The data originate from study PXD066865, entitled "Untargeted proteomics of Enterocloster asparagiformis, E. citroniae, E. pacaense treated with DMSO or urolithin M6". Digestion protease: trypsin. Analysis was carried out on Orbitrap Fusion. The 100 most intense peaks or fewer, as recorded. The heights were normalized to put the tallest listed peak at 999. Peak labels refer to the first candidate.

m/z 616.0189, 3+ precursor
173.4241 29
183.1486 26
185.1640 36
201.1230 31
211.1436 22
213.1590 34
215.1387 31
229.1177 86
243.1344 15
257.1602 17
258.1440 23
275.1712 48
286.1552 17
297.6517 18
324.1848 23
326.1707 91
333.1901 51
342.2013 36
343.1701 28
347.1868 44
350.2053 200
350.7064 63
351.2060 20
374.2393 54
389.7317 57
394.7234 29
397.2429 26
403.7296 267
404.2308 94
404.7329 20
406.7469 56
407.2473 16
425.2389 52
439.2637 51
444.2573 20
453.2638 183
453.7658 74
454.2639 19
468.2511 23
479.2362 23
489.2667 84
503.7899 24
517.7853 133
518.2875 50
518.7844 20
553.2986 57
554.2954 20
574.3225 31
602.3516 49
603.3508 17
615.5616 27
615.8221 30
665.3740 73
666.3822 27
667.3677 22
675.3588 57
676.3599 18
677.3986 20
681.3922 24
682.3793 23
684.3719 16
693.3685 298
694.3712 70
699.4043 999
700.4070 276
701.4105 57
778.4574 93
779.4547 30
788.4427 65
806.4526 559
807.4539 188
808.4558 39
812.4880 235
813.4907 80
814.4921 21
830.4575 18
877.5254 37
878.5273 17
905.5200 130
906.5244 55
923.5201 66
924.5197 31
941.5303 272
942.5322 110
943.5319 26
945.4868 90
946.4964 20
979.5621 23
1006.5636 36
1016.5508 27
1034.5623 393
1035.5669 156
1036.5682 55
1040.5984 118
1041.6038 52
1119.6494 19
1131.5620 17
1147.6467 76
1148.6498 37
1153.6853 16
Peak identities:
- y2+ +QK, 275.1712
- y3+ +V, 374.2393
- y4+ +D, 489.2667
- y5+ +L, 602.3516
- y6+ +P, 699.4043
- y6++, 350.2053
- y7+ +L, 812.4880
- y7++, 406.7469
- y8+ +E, 941.5303
- y9+ +V, 1040.5984
- y10+ +L, 1153.6853
- b3+ +EGR, 343.1701
- b6++ +PGP, 297.6517
- b7+ +V, 693.3685
- b7++, 347.1868
- b8+ +L, 806.4526
- b8++, 403.7296
- b9+ +V, 905.5200
- b9++, 453.2638
- b10+ +E, 1034.5623
- b10++, 517.7853
- b11+ +L, 1147.6467
- b11++, 574.3225
- y2-H2O+, 257.1602
- y2-NH3+, 258.1440
- y6-H2O+, 681.3922
- y6-NH3+, 682.3793
- y8-H2O+, 923.5201
- b5-H2O+, 479.2362
- b7-H2O+, 675.3588
- b8-H2O+, 788.4427
- b8-H2O++, 394.7234
- b9-H2O++, 444.2573
- b10-H2O+, 1016.5508
- a7+, 665.3740
- a8+, 778.4574
- a9+, 877.5254
- a10+, 1006.5636
- a11+, 1119.6494
- internal LP-CO, 183.1486
- internal VL-CO, 185.1640
- internal VE-CO, 201.1230
- internal LP, 211.1436
- internal VL, 213.1590
- internal EL-CO, 215.1387
- internal VE, 229.1177
- internal EL, 243.1344
- internal PLD, 326.1707
- internal LVE, 342.2013
- internal PLDV, 425.2389
- internal PLDVQ, 553.2986
- y6++ M+1, 350.7064
- y6++ M+2, 351.2060
- b8++ M+1, 404.2308
- b8++ M+2, 404.7329
- y7++ M+1, 407.2473
- b9++ M+1, 453.7658
- b9++ M+2, 454.2639
- b10++ M+1, 518.2875
- b10++ M+2, 518.7844
- y5+ M+1, 603.3508
- a7+ M+1, 666.3822
- b7-H2O+ M+1, 676.3599
- b7+ M+1, 694.3712
- y6+ M+1, 700.4070
- y6+ M+2, 701.4105
- a8+ M+1, 779.4547
- b8+ M+1, 807.4539
- b8+ M+2, 808.4558
- y7+ M+1, 813.4907
- y7+ M+2, 814.4921
- a9+ M+1, 878.5273
- b9+ M+1, 906.5244
- y8-H2O+ M+1, 924.5197
- y8+ M+1, 942.5322
- y8+ M+2, 943.5319
- b10+ M+1, 1035.5669
- b10+ M+2, 1036.5682
- y9+ M+1, 1041.6038
- b11+ M+1, 1148.6498
Match: EGRPGPVLVELPLDVQK
Conf.: 99%
Molecular formula: C83H140N22O25; Precursor mass error: -0.6 ppm; Bond coverage: 11 of 16; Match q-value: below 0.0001; Neutral mass: 1845.035 Da; Order taken from the database: E1-R3, P4-P6, Q16-K17